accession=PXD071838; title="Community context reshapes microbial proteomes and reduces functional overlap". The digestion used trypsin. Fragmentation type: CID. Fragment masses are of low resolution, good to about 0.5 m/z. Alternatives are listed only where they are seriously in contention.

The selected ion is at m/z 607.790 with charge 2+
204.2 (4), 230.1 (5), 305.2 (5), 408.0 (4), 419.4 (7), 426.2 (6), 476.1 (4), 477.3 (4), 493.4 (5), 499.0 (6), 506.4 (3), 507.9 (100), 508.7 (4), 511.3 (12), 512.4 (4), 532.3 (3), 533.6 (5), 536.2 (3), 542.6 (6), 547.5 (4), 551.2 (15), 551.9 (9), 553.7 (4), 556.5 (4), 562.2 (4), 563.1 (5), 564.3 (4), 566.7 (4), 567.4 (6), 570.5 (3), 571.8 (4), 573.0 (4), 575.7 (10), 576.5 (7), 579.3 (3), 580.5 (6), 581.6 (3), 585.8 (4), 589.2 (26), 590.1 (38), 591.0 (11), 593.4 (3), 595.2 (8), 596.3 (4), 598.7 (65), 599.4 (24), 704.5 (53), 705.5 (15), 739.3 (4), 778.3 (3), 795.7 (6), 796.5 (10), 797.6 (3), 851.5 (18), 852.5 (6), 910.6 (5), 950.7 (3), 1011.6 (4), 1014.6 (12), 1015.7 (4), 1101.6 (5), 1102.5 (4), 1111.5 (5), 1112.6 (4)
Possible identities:
  LSYM(ox)N(deam)GINTGK - near certain
Modifications: oxidation on M4 and deamidation on N5 | Formula: C51H83N13O19S | Monoisotopic mass: 1213.5649 Da | Intensity explained: 55% | Organism: Butyrivibrio fibrisolvens | Precursor neutral mass: 1213.565 Da
Explained peaks:
204.2 4 y(2)
230.1 5 unassigned
305.2 5 y(3)
408.0 4 unassigned
419.4 7 y(4)
426.2 6 unassigned
476.1 4 unassigned
477.3 4 unassigned
493.4 5 b(4)-H2O
499.0 6 unassigned
506.4 3 unassigned
507.9 100 y(9)²⁺
508.7 4 unassigned
511.3 12 b(4)
512.4 4 b(4) 13C
532.3 3 unassigned
533.6 5 unassigned
536.2 3 unassigned
542.6 6 unassigned
547.5 4 unassigned
551.2 15 y(10)²⁺
551.9 9 unassigned
553.7 4 unassigned
556.5 4 unassigned
562.2 4 unassigned
563.1 5 unassigned
564.3 4 unassigned
566.7 4 unassigned
567.4 6 unassigned
570.5 3 unassigned
571.8 4 unassigned
573.0 4 unassigned
575.7 10 unassigned
576.5 7 unassigned
579.3 3 unassigned
580.5 6 unassigned
581.6 3 unassigned
585.8 4 unassigned
589.2 26 unassigned
590.1 38 unassigned
591.0 11 unassigned
593.4 3 unassigned
595.2 8 unassigned
596.3 4 unassigned
598.7 65 parent-H2O²⁺
599.4 24 unassigned
704.5 53 y(7)
705.5 15 y(7) 13C
739.3 4 unassigned
778.3 3 unassigned
795.7 6 unassigned
796.5 10 b(7)
797.6 3 b(7) 13C
851.5 18 y(8)
852.5 6 y(8) 13C
910.6 5 b(8)
950.7 3 unassigned
1011.6 4 b(9)
1014.6 12 y(9)
1015.7 4 y(9) 13C
1101.6 5 y(10)
1102.5 4 unassigned
1111.5 5 unassigned
1112.6 4 unassigned